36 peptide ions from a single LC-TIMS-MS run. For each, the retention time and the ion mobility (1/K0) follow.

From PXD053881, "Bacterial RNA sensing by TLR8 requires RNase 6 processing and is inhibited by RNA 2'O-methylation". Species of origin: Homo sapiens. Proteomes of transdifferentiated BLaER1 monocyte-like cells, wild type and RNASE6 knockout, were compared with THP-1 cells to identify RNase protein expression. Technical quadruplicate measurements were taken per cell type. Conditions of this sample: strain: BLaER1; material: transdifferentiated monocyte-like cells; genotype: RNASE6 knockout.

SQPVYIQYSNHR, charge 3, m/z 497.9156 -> 1/K0 0.794, RT 22.4 min
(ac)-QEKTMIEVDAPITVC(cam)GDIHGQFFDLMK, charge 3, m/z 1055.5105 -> 1/K0 1.131, RT 86.6 min
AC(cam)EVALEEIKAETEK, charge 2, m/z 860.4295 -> 1/K0 1.145, RT 46.4 min
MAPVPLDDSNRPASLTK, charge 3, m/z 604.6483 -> 1/K0 0.805, RT 39.9 min
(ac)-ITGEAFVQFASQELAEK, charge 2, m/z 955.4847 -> 1/K0 1.125, RT 88.4 min
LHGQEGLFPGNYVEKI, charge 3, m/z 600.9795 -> 1/K0 0.806, RT 65.0 min
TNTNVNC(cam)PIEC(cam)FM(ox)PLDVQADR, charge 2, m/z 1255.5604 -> 1/K0 1.275, RT 72.2 min
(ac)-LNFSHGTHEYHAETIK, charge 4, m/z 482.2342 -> 1/K0 0.801, RT 31.1 min
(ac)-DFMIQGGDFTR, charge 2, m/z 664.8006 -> 1/K0 0.934, RT 75.3 min
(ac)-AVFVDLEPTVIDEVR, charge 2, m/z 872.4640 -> 1/K0 1.100, RT 87.0 min
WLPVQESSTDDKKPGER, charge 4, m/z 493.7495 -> 1/K0 0.788, RT 23.3 min
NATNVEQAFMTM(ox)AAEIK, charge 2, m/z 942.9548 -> 1/K0 1.115, RT 74.4 min
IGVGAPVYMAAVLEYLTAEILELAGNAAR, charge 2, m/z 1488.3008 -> 1/K0 1.459, RT 95.7 min
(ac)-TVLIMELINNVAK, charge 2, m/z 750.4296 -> 1/K0 1.048, RT 95.3 min
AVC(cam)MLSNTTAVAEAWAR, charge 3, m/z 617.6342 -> 1/K0 0.910, RT 74.6 min
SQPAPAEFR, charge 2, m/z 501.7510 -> 1/K0 0.837, RT 16.0 min
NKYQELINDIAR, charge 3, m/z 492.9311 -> 1/K0 0.796, RT 57.8 min
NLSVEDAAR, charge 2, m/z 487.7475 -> 1/K0 0.812, RT 18.0 min
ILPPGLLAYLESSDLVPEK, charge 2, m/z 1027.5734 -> 1/K0 1.225, RT 91.3 min
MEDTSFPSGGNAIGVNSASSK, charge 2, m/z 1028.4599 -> 1/K0 1.138, RT 46.0 min
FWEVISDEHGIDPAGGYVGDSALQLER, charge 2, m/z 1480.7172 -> 1/K0 1.406, RT 82.1 min
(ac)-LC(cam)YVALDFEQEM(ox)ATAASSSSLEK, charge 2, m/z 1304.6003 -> 1/K0 1.354, RT 87.8 min
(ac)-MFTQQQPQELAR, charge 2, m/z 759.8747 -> 1/K0 0.987, RT 59.0 min
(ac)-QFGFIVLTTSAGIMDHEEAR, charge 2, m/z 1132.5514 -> 1/K0 1.348, RT 90.2 min
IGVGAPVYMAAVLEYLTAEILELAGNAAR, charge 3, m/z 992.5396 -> 1/K0 1.200, RT 95.7 min
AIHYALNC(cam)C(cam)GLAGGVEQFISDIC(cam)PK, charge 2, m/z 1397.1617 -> 1/K0 1.384, RT 88.3 min
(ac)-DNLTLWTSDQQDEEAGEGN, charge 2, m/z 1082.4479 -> 1/K0 1.163, RT 79.8 min
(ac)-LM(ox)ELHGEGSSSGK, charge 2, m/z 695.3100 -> 1/K0 0.949, RT 15.0 min
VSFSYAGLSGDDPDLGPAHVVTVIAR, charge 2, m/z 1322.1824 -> 1/K0 1.384, RT 80.7 min
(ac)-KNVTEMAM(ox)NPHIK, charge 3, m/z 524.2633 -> 1/K0 0.794, RT 40.3 min
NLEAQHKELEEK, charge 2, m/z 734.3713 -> 1/K0 0.979, RT 7.3 min
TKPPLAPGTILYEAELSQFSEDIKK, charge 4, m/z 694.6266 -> 1/K0 0.900, RT 80.8 min
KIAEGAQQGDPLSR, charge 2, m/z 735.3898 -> 1/K0 0.992, RT 14.8 min
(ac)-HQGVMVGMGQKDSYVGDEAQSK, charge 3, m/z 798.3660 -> 1/K0 0.948, RT 43.5 min
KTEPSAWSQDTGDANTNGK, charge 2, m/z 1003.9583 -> 1/K0 1.127, RT 13.8 min
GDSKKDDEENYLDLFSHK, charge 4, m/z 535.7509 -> 1/K0 0.794, RT 50.3 min